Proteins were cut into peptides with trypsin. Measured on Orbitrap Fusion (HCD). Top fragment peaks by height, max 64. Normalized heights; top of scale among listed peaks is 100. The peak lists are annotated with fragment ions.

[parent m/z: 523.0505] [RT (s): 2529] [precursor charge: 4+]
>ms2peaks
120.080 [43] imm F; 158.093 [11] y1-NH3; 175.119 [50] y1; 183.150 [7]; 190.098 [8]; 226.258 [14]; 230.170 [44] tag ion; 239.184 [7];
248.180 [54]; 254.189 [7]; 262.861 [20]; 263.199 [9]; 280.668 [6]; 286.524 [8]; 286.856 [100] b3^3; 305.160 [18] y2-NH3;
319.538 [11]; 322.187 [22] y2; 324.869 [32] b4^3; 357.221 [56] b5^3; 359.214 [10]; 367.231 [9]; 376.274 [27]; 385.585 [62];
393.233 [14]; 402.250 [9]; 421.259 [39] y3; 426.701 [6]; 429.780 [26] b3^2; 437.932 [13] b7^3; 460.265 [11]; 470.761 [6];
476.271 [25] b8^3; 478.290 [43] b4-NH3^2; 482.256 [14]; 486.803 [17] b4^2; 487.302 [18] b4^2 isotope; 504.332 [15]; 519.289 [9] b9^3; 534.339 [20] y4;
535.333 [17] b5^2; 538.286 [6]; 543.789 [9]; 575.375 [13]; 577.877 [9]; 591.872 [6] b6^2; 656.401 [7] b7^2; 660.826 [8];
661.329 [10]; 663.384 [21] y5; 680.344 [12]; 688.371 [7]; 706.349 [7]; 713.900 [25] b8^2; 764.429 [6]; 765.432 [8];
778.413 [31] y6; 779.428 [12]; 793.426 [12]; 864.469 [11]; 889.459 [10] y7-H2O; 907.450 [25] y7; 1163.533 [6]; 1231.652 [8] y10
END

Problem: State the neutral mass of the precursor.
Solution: Using (m/z − 1.00728) × 4, the mass is 2088.173 Da.

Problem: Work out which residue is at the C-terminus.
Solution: R = arginine.

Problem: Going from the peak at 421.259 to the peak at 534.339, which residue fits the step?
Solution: Subtraction gives 113.080, which matches the residue mass of leucine or isoleucine (L/I) (113.084).

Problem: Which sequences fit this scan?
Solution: [+229.1629]-RK[+229.1629]DNPIEDELVFR
Match confidence: 99%